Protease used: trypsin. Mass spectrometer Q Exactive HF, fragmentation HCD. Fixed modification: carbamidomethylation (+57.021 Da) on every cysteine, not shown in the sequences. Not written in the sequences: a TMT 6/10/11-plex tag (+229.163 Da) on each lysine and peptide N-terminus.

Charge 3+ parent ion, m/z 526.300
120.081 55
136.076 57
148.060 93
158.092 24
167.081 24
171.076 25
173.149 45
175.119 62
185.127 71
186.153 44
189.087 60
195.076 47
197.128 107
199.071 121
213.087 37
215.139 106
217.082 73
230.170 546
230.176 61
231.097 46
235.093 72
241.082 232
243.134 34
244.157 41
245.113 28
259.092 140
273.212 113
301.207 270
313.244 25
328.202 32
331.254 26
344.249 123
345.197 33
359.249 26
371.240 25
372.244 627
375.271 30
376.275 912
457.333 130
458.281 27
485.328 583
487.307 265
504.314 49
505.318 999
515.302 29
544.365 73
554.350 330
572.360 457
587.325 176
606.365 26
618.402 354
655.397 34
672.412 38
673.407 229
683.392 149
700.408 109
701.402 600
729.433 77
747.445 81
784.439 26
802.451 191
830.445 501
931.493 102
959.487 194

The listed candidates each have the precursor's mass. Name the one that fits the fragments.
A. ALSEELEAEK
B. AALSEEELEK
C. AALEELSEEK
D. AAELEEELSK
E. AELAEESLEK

Option: B; peptide: AALSEEELEK. The matched b and y ions number 3 for A, 11 for B, 5 for C, 3 for D and 5 for E.

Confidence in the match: firm
Interpreted peaks:
mz,ion
185.13,AL internal
189.09,SE-CO internal
199.07,SE-H2O internal
215.14,EL-CO internal
217.08,SE internal
230.17,intact tag
231.10,EE-CO internal
241.08,EE-H2O internal
243.13,EL internal
244.16,y2-H2O^2
259.09,EE internal
273.21,a1
301.21,b1
344.25,a2
359.25,y1-NH3
372.24,b2
376.28,y1
457.33,a3
485.33,b3
487.31,y2-H2O
505.32,y2
544.37,a4
554.35,b4-H2O
572.36,b4
618.40,y3
673.41,a5
683.39,b5-H2O
701.40,b5
729.43,y4-H2O
747.45,y4
802.45,a6
830.45,b6
931.49,a7
959.49,b7